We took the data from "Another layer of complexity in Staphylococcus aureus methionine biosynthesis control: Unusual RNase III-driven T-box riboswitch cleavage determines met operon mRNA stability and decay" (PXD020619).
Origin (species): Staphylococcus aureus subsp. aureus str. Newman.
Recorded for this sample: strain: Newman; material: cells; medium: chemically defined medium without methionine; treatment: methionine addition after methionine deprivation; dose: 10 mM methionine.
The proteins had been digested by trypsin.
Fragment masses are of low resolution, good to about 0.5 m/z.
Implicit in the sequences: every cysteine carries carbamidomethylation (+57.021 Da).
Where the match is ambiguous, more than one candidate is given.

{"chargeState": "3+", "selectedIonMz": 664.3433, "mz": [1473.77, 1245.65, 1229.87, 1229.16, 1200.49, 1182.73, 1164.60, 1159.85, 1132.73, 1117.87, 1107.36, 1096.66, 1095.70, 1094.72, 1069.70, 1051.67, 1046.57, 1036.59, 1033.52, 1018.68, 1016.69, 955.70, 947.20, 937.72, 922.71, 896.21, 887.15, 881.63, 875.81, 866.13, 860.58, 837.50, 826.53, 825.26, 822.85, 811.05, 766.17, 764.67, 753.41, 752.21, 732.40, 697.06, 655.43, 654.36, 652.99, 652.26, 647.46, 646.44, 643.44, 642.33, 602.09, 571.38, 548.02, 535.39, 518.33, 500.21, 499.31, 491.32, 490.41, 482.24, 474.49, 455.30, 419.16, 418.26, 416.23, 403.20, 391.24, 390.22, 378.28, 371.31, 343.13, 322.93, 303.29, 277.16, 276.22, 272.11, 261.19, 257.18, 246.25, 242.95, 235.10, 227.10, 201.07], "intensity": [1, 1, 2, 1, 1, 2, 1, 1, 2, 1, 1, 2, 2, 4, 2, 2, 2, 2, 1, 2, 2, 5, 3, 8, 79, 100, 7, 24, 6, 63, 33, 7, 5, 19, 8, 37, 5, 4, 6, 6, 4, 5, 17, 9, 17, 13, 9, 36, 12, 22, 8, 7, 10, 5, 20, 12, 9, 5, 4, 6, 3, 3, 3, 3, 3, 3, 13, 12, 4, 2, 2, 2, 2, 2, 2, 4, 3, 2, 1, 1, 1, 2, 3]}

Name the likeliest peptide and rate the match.
1) AEAVDLKVENCKPYIIE | very high

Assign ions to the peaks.
261.19 (y2), 1036.59 (y8), 697.06 (y11 2+), 811.05 (y13 2+), 860.58 (y14 2+), 896.21 (y15 2+), 201.07 (b2), 272.11 (b3), 371.31 (b4), 826.53 (b8), 955.70 (b9), 866.13 (b15 2+), 887.15 (y15-H2O 2+), 922.71 (b16 2+ or y7)

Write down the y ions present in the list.
y2, y8, y11, y13, y14 and y15.

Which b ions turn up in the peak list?
b2, b3, b4, b8, b9 and b15.

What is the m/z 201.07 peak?
m/z 201.07 = b2; the first 2 residues (AE), charge 1+.

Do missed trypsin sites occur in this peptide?
1 found, after K7.